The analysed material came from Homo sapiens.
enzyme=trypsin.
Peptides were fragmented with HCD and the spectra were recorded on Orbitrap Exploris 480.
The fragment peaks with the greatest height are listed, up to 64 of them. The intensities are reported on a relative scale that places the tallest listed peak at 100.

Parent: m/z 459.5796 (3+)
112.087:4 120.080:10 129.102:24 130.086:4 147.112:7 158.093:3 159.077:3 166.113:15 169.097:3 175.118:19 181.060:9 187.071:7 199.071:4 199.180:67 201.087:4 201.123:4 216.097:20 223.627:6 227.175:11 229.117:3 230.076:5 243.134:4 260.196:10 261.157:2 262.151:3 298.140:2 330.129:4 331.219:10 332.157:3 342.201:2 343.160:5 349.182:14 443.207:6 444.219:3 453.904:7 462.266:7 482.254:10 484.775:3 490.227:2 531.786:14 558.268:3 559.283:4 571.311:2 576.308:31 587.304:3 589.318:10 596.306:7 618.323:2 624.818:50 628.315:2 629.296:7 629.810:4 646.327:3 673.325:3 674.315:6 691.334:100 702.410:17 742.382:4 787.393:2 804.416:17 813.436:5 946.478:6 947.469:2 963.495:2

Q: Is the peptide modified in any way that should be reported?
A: Negative.

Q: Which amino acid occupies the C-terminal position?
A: Arginine (R)

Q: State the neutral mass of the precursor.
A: 1375.717 Da, from (m/z − 1.00728) × 3.

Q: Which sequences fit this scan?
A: KGEVGFLAEDRR
How sure: near certain

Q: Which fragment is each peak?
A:
mz,ion
624.818,y11 2+
175.118,y1
166.113,y2 2+
531.786,y9 2+
331.219,y2
482.254,y8 2+
120.080,imm(F)
453.904,precursor-NH3 3+
629.296,y5-NH3
596.306,y10 2+
946.478,y8-NH3
223.627,y3 2+
343.160,internal-GEVG
742.382,y6-NH3
112.087,imm(R-NH3)
587.304,y10-H2O 2+
646.327,y5
169.097,b2-NH3
158.093,y1-NH3
618.323,b6
628.315,y5-H2O
963.495,y8
298.140,b3-NH3
Apparently also in the isolation window: LIDNISSR (2+), giving b2 227.175, y2 262.151, b3 342.201, y3 349.182, y4 462.266, y5 576.308, y6 691.334, y7 804.416